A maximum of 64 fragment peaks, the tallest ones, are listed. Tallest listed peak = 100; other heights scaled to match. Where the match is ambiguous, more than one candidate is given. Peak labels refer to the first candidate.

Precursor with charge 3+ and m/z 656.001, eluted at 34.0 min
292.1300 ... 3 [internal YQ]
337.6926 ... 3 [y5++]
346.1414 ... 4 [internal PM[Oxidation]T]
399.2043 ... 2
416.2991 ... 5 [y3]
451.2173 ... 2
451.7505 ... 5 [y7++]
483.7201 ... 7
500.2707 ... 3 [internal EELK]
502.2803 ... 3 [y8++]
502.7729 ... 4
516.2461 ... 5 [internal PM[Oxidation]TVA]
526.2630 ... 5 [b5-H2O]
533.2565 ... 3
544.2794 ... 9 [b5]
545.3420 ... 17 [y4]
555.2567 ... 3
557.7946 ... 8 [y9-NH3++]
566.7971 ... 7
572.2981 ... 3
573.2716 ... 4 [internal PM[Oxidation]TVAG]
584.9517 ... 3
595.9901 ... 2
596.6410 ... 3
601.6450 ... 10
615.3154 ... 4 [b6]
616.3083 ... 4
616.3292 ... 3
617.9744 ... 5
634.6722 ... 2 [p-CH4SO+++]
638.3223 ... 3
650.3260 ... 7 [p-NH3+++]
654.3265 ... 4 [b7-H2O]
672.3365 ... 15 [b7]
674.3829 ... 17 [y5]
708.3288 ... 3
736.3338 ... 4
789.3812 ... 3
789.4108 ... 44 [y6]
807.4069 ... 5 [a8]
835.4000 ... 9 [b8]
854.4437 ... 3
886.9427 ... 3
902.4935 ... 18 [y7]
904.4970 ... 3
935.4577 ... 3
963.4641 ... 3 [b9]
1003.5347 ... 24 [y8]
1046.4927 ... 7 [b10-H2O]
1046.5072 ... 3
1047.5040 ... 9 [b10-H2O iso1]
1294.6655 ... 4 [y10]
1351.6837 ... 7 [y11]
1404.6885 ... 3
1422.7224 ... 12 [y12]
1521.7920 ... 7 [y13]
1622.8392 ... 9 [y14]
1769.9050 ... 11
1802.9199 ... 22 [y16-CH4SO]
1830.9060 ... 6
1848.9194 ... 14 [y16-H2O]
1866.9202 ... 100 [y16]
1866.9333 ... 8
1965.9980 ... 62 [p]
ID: VPM[Oxidation]TVAGYQTLDEELKR
ID confidence: confident, 99%
Modifications: oxidation on M3
Calculated monoisotopic mass: 1964.9877 Da
Matched intensity: 80%
Bonds covered: 13 of 16
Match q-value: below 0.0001
From protein: Transcription elongation factor GreA (greA, B8H1V7)
Taxon: Caulobacter vibrioides
Neutral mass: 1964.981 Da

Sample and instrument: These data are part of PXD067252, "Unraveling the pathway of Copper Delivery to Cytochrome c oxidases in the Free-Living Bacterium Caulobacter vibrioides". Biological source: Caulobacter vibrioides NA1000. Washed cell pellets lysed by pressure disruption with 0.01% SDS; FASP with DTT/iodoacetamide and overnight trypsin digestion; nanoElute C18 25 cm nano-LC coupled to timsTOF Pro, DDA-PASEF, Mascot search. Experimental condition: strain: NA1000; material: whole cells. Digestion was done with trypsin. Acquisition instrument: timsTOF Pro.